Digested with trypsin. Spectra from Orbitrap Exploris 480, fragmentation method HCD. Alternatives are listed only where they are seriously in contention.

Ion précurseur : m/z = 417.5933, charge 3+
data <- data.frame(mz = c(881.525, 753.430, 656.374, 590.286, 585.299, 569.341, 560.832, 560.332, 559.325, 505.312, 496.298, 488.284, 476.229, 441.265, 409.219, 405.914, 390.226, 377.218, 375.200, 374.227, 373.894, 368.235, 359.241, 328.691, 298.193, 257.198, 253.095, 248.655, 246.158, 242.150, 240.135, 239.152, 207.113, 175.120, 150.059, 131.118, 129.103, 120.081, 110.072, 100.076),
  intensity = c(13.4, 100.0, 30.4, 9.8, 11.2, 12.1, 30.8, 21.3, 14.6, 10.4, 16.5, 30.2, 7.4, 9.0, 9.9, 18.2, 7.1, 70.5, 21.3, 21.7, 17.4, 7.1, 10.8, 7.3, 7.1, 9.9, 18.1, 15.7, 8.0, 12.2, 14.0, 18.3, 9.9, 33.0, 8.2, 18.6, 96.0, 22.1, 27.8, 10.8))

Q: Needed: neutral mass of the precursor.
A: Neutral mass: 1249.758 Da; formula: (m/z − 1.00728) × 3.

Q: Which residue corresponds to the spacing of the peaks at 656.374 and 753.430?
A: A residue mass of 97.053, that of proline (P), matches the observed gap of 97.056.

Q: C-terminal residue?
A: Residue: arginine (R).

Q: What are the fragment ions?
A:
- y1, 175.120
- b2, 242.150
- int(KK), 257.198
- y6++, 328.691
- y3, 375.200
- y7++, 377.218
- y8++, 441.265
- y4, 488.284
- y9++, 505.312
- y5, 559.325
- y10-H2O++, 560.332
- y10-NH3++, 560.832
- y10++, 569.341
- y6, 656.374
- y7, 753.430
- y8, 881.525

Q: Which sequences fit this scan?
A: IQKKPPALAER (prob. 99%)

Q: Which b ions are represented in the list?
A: b2.

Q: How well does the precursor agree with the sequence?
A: Calc. m/z 417.5908, error +5.9 ppm.

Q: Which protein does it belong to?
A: Repressor LexA (SAMN02745219_02861, A0A1M6KEX5, Desulfofundulus thermosubterraneus), residues 209 to 219.